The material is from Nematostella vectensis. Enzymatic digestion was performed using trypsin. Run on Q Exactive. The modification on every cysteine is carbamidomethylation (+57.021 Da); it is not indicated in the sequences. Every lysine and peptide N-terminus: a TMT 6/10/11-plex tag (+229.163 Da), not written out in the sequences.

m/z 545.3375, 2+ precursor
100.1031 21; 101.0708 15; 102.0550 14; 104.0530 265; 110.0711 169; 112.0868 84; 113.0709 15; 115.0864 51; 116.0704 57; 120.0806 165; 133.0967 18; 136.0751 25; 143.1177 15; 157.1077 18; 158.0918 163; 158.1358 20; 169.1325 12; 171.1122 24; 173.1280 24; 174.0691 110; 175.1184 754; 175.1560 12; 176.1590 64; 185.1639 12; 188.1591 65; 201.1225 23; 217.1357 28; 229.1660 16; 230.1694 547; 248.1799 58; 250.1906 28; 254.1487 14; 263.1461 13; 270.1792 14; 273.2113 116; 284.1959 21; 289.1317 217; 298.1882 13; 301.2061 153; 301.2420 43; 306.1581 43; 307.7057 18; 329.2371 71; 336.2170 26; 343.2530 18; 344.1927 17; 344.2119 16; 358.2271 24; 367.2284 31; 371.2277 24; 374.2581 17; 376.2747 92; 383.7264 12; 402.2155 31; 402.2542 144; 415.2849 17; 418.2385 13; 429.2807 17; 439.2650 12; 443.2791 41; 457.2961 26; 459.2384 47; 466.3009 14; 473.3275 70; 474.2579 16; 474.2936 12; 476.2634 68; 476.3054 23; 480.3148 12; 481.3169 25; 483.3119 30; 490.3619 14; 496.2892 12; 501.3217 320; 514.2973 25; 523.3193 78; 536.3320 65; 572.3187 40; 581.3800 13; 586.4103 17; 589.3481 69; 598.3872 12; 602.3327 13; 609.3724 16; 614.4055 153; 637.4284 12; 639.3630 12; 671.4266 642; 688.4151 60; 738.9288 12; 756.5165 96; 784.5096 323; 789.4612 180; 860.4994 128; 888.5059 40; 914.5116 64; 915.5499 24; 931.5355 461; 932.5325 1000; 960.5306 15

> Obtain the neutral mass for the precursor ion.
1088.660 Da, from (m/z − 1.00728) × 2.

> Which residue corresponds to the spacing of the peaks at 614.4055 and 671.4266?
It works out to 57.0211, which fits glycine (G) (residue mass 57.0215).

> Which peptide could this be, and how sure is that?
ATVIGLMR
Estimated confidence: 99%
Other possibilities: n/a

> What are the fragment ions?
immonium M	104.0530
immonium R-NH3	112.0868
internal-IG-CO	143.1177
y1-H2O	157.1077
y1-NH3	158.0918
internal-IG	171.1122
internal-TV-CO	173.1280
y1	175.1184
internal-TV	201.1225
tag ion	230.1694
internal-VIG	270.1792
a1	273.2113
internal-IGL	284.1959
y2-NH3	289.1317
b1	301.2061
y2	306.1581
internal-TVIG	371.2277
a2	374.2581
y3-NH3	402.2155
b2	402.2542
y4-NH3	459.2384
a3	473.3275
y4	476.2634
b3-H2O	483.3119
b3	501.3217
p-H2O++	536.3320
y5-NH3	572.3187
a4	586.4103
y5	589.3481
b4	614.4055
b5	671.4266
y6	688.4151
a6	756.5165
b6	784.5096
y7	789.4612
b7	915.5499

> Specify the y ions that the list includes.
y1, y2, y4, y5, y6 and y7.